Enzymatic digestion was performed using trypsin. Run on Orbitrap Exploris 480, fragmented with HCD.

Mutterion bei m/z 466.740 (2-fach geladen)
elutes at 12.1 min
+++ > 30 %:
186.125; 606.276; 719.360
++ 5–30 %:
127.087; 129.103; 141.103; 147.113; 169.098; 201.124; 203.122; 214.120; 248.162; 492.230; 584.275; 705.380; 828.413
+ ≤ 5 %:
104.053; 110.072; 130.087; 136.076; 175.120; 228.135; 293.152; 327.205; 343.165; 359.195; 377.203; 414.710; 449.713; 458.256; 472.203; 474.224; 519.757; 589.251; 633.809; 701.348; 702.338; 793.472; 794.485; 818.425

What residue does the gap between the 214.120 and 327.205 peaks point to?
The gap is 113.085, which matches leucine or isoleucine (L/I), residue mass 113.084.

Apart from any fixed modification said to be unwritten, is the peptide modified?
No, nothing to report.

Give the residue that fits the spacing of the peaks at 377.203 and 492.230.
With a residue mass of 115.027, aspartate (D) matches the gap of 115.027.

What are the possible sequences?
NVLNDETK
ID confidence: confident
Competing matches: none in contention

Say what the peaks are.
| m/z | ion |
|---|---|
| 147.11 | y1 |
| 248.16 | y2 |
| 377.20 | y3 |
| 492.23 | y4 |
| 606.28 | y5 |
| 719.36 | y6 |
| 818.43 | y7 |
| 214.12 | b2 |
| 327.21 | b3 |
| 129.10 | y1-H2O |
| 130.09 | y1-NH3 |
| 359.20 | y3-H2O |
| 474.22 | y4-H2O |
| 589.25 | y5-NH3 |
| 701.35 | y6-H2O |
| 702.34 | y6-NH3 |
| 186.13 | a2 |
| 228.14 | LN internal |
| 343.17 | LND internal |
| 472.20 | LNDE internal |

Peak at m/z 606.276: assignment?
The peak at m/z 606.276 comes from y5, that is, the last 5 residues (NDETK), charge 1+.

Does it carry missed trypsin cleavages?
Missed cleavages: none.

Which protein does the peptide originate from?
Type III-B CRISPR module RAMP protein Cmr4 (cmr4, A0A6N7IV68, Desulfofundulus thermobenzoicus), residues 201 to 208.

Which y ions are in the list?
y1, y2, y3, y4, y5, y6 and y7.